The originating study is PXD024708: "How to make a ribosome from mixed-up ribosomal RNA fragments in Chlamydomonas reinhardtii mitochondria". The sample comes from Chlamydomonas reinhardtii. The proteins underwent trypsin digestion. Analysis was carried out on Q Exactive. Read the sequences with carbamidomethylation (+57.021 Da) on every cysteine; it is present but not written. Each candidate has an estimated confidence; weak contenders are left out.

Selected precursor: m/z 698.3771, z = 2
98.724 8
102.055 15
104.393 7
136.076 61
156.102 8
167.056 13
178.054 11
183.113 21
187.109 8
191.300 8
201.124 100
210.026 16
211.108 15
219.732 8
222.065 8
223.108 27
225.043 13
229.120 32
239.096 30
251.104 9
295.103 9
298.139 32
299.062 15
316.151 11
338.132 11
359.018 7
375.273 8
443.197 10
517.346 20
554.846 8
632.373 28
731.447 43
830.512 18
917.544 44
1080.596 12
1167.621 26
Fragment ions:
| m/z | ion |
|---|---|
| 517.35 | y4 |
| 632.37 | y5 +D |
| 731.45 | y6 +V |
| 830.51 | y7 +V |
| 917.54 | y8 +S |
| 1080.60 | y9 +Y |
| 1167.62 | y10 +S |
| 229.12 | b2 +EV |
| 316.15 | b3 +S |
| 211.11 | b2-H2O |
| 298.14 | b3-H2O |
| 102.06 | a1 |
| 201.12 | a2 |
| 187.11 | internal-VS |
| 223.11 | internal-SY-CO |
| 251.10 | internal-SY |
| 136.08 | immonium Y |
Best candidate: EVSYSVVDTLRK (very strong)
Modifications: none; Elemental formula: C61H102N16O21; Matched intensity: 70%; From protein: Mitochondrial ribosomal protein S17 (CHLRE_07g337800v5, A0A2K3DKB4); Residues: 68-79; Order taken from the database: E1-V2, T9-K12